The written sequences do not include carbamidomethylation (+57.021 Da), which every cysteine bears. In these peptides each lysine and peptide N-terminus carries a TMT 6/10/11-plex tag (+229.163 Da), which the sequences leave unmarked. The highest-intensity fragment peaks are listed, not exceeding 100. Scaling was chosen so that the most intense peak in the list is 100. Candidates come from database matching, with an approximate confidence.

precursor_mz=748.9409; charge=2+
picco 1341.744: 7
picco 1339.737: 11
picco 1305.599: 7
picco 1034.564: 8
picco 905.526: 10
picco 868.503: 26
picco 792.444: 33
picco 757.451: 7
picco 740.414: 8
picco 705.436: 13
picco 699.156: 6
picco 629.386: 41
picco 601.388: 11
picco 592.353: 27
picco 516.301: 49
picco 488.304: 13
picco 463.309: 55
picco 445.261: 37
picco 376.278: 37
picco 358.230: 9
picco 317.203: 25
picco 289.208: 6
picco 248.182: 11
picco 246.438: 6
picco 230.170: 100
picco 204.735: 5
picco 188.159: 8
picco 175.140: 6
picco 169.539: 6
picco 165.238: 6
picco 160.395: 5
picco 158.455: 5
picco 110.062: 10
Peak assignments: 376.28 y1 | 463.31 y2 | 592.35 y3 | 705.44 y4 | 868.50 y5 | 317.20 b1 | 445.26 b2 | 516.30 b3 | 629.39 b4 | 792.44 b5 | 905.53 b6 | 1034.56 b7 | 289.21 a1 | 488.30 a3 | 601.39 a4 | 230.17 tag ion
Likeliest peptide: SQAIYLESK
Match confidence: near certain
Calculated monoisotopic mass: 1495.8652 Da
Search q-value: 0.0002
Species: Homo sapiens
Measured neutral mass: 1495.867 Da
Order not fixed by the main ion series: none

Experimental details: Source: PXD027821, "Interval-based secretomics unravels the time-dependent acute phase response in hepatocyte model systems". Material from Homo sapiens was analysed. Recorded for this sample: material: secretome (cell culture supernatant). The digestion used trypsin. The mass spectrometer used for acquisition was Q Exactive.